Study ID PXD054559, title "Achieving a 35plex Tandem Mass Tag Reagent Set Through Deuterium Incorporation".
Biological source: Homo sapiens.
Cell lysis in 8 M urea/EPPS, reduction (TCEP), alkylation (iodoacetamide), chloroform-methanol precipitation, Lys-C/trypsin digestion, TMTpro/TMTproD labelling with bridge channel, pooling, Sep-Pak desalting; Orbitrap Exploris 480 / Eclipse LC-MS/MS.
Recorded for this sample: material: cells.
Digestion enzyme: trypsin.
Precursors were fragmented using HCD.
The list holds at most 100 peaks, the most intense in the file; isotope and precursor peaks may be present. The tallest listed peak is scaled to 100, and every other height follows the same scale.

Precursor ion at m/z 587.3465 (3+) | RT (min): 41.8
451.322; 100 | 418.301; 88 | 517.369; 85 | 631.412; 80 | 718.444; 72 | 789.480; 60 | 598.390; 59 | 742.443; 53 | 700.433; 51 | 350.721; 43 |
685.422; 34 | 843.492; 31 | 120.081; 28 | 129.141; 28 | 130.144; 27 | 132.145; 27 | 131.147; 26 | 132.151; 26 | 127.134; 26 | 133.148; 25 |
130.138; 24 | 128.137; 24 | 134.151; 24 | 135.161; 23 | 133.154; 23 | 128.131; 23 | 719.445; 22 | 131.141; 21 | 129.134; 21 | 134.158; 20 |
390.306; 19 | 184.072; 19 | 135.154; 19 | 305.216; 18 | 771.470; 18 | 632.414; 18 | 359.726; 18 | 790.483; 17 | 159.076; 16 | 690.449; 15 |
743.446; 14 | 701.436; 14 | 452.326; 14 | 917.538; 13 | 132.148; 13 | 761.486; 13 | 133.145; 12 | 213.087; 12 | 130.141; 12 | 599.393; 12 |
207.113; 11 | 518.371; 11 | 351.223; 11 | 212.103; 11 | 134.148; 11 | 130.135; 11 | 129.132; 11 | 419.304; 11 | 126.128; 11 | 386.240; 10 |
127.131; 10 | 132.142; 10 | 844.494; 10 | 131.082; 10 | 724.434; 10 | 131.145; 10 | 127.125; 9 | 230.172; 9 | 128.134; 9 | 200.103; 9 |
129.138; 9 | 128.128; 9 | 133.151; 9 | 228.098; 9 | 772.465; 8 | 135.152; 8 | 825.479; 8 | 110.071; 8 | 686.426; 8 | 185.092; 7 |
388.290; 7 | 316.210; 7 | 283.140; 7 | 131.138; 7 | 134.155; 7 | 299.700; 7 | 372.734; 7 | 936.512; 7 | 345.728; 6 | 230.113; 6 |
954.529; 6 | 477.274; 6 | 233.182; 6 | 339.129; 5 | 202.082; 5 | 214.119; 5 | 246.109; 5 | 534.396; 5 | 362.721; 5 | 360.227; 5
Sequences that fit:
- [+304.2071]-IVNSAQTGSFK[+304.2071] | 99%
PTMs: a TMTpro tag on the N-terminus and a TMTpro tag on K11; Monoisotopic mass: 1759.0125 Da; Error: +2.9 ppm; Backbone bonds with an ion: 10 of 10; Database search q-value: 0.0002; Source protein: ATP synthase F(0) complex subunit g, mitochondrial (ATP5MG, O75964); Position in protein: 56-66; Taxon: Homo sapiens; Precursor neutral mass: 1759.018 Da
Assignments:
- Imm-F, 120.081
- tag reporter, 126.128
- tag reporter, 127.125
- tag reporter, 127.131
- tag reporter, 127.134
- tag reporter, 128.128
- tag reporter, 128.131
- tag reporter, 128.134
- tag reporter, 128.137
- tag reporter, 129.132
- tag reporter, 129.134
- tag reporter, 129.138
- tag reporter, 129.141
- tag reporter, 130.135
- tag reporter, 130.138
- tag reporter, 130.141
- tag reporter, 130.144
- internal SA-CO, 131.082
- tag reporter, 131.138
- tag reporter, 131.141
- tag reporter, 131.145
- tag reporter, 131.147
- tag reporter, 132.142
- tag reporter, 132.145
- tag reporter, 132.148
- tag reporter, 132.151
- tag reporter, 133.145
- tag reporter, 133.148
- tag reporter, 133.151
- tag reporter, 133.154
- tag reporter, 134.148
- tag reporter, 134.151
- tag reporter, 134.155
- tag reporter, 134.158
- tag reporter, 135.152
- tag reporter, 135.154
- tag reporter, 135.161
- internal SA, 159.076
- internal NS-H2O, 184.072
- internal AQ, 200.103
- internal NS, 202.082
- internal QT-H2O, 212.103
- internal VN, 214.119
- internal TGS-H2O, 228.098
- internal QT, 230.113
- internal TGS, 246.109
- y_2(2+), 299.700
- intact tag, 305.216
- y_4-H2O(2+), 362.721
- a_1, 390.306
- b_1, 418.301
- b_1+i, 419.304
- y_1, 451.322
- y_1+i, 452.326
- y_6-H2O(2+), 477.274
- b_2, 517.369
- b_2+i, 518.371
- y_2, 598.390
- y_2+i, 599.393
- b_3, 631.412
- b_3+i, 632.414
- y_3, 685.422
- y_3+i, 686.426
- a_4, 690.449
- b_4-H2O, 700.433
- b_4-H2O+i, 701.436
- b_4, 718.444
- b_4+i, 719.445
- y_4-H2O, 724.434
- y_4, 742.443
- y_4+i, 743.446
- a_5, 761.486
- b_5-H2O, 771.470
- b_5, 789.480
- b_5+i, 790.483
- y_5-H2O, 825.479
- y_5, 843.492
- y_5+i, 844.494
- b_6, 917.538
- y_6-NH3, 954.529